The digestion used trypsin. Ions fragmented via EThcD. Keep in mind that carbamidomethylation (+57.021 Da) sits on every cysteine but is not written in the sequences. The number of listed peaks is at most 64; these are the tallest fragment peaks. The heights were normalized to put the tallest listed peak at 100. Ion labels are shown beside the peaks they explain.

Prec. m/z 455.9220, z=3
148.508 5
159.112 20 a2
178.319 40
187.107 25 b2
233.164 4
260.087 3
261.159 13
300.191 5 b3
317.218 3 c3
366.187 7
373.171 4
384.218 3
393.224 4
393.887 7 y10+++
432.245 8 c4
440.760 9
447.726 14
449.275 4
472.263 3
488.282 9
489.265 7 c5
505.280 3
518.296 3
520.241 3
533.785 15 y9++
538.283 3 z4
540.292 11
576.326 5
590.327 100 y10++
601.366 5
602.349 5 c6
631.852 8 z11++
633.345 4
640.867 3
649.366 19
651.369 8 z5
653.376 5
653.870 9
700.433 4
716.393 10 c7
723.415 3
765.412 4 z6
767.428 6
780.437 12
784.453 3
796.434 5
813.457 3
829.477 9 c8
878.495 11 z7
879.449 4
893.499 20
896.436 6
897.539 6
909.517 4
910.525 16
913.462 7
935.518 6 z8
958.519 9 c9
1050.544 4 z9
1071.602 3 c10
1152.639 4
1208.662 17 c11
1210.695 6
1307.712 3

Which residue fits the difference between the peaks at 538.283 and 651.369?
Subtraction gives 113.086, which matches the residue mass of leucine or isoleucine (L/I) (113.084).

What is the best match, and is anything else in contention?
SVIDGLNLELHR
Estimated confidence: secure
Probable second peptide in the scan: AKLPEEVIEALR [z=3] - 488.282 (y4) | 601.366 (y5) | 700.433 (y6) | 767.428 (b7)